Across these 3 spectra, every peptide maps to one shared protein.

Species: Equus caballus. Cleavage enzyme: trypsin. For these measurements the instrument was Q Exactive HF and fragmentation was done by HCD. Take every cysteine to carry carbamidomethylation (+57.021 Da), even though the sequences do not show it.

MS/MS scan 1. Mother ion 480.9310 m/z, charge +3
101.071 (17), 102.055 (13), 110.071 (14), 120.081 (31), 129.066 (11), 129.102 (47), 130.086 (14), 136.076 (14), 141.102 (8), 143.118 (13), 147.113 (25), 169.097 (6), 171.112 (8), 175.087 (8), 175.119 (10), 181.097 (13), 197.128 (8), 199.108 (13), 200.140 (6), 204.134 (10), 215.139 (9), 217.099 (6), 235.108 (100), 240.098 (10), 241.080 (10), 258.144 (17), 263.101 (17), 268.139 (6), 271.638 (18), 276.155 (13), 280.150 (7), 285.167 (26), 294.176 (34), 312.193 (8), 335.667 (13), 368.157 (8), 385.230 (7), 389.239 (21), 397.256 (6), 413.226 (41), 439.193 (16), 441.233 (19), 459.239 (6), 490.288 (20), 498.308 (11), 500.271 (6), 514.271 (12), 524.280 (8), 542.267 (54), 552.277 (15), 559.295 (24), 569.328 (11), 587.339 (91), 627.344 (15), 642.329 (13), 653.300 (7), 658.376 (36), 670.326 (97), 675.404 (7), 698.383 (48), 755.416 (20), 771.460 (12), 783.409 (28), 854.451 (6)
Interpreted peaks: y1 +K = 147.113, y2 +E = 276.155, y3 +L = 389.239, y4 +T = 490.288, y5 +P = 587.339, y5++ = 294.176, y6 +A = 658.376, y7 +L = 771.460, b2 +RQ = 285.167, b3 +Q = 413.226, b4 +E = 542.267, b4++ = 271.638, b5 +Q = 670.326, b5++ = 335.667, b6 +L = 783.409, b7 +A = 854.451, y1-H2O = 129.102, y1-NH3 = 130.086, y2-H2O = 258.144, y5-H2O = 569.328, b2-NH3 = 268.139, b5-NH3 = 653.300, a3 = 385.230, a4 = 514.271, a5 = 642.329, a6 = 755.416, int. AP-CO = 141.102, int. AP = 169.097, int. PT-CO = 171.112, int. PT-H2O = 181.097, int. TL-H2O = 197.128, int. PT = 199.108, int. TL = 215.139, int. PTL = 312.193, int. PTLE = 441.233, immonium Q = 101.071, immonium E = 102.055
Top candidate: RQQEQLAPTLEK
Assignment confidence: secure, 99%

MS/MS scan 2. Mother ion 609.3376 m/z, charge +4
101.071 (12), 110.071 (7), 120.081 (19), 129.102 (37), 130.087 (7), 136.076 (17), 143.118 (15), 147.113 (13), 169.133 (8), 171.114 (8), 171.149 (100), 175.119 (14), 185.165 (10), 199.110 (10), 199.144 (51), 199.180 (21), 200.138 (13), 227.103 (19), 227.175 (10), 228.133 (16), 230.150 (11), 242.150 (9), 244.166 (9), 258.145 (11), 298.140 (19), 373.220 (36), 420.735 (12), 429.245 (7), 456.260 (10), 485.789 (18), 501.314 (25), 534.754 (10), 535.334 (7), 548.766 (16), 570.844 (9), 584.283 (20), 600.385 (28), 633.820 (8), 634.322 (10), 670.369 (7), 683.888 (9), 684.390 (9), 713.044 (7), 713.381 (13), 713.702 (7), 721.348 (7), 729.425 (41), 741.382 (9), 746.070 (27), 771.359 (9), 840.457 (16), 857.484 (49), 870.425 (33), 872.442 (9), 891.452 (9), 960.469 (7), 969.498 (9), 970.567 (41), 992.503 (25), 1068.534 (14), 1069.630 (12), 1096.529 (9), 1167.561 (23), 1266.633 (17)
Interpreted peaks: y1 +R = 175.119, y3 +PT = 373.220, y4 +K = 501.314, y5 +V = 600.385, y6 +E = 729.425, y7 +Q = 857.484, y7++ = 429.245, y8 +L = 970.567, y8++ = 485.789, y9 +V = 1069.630, y10++ +A = 570.844, y12++ +PE = 683.888, y12+++ = 456.260, y18+++ = 713.044, y19+++ +V = 746.070, b2 +VV = 199.144, y7-NH3 = 840.457, y7-NH3++ = 420.735, a2 = 171.149, int. AV-CO = 143.118, int. AV = 171.114, int. VQ-CO = 200.138, int. EP = 227.103, int. VQ = 228.133, int. LQ = 242.150, int. PEA = 298.140, immonium Q = 101.071, y12++ isotope = 684.390, y18+++ isotope = 713.381
Top candidate: VVVQVREEEPEAVLQEVKPTR
Assignment confidence: secure, 99%

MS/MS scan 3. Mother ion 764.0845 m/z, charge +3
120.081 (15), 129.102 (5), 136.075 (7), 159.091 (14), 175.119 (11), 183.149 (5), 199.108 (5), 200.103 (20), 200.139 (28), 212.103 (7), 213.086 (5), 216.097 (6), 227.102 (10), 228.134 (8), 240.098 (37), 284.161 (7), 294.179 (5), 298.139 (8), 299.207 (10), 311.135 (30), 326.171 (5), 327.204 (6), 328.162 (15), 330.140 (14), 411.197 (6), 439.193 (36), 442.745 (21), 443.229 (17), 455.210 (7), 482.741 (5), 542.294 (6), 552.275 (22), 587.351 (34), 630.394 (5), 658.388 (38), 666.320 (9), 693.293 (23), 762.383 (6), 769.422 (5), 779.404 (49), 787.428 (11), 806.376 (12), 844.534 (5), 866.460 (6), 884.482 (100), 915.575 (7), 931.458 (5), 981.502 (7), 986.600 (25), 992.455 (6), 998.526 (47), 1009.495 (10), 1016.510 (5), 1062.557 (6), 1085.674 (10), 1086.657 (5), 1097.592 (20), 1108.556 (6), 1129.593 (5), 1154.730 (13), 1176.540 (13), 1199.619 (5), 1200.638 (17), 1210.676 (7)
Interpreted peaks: y1 +R = 175.119, y5 = 587.351, y5++ = 294.179, y6 +A = 658.388, y7 +E = 787.428, y8 +P = 884.482, y8++ = 442.745, y9 +N = 998.526, y10 +V = 1097.592, y11 +L = 1210.676, b2 +[Gln->pyro-Glu]-QQ = 240.098, b3 +A = 311.135, b4 +Q = 439.193, b5 +L = 552.275, b6 +N = 666.320, b7 +L = 779.404, y7-H2O = 769.422, y9-NH3 = 981.502, b7-NH3 = 762.383, b10-H2O = 1062.557, a2 = 212.103, a4 = 411.197, int. PT = 199.108, int. QA = 200.103, int. LN-CO = 200.139, int. PE = 227.102, int. LN = 228.134, int. PEA = 298.139, int. LVN = 327.204, int. QAQ = 328.162
Top candidate: [Gln->pyro-Glu]-QQAQLNLSTLLVNPEAPTLTR
Assignment confidence: secure, 99%

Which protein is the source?
Fatty acid synthase (FASN, F7DDN1).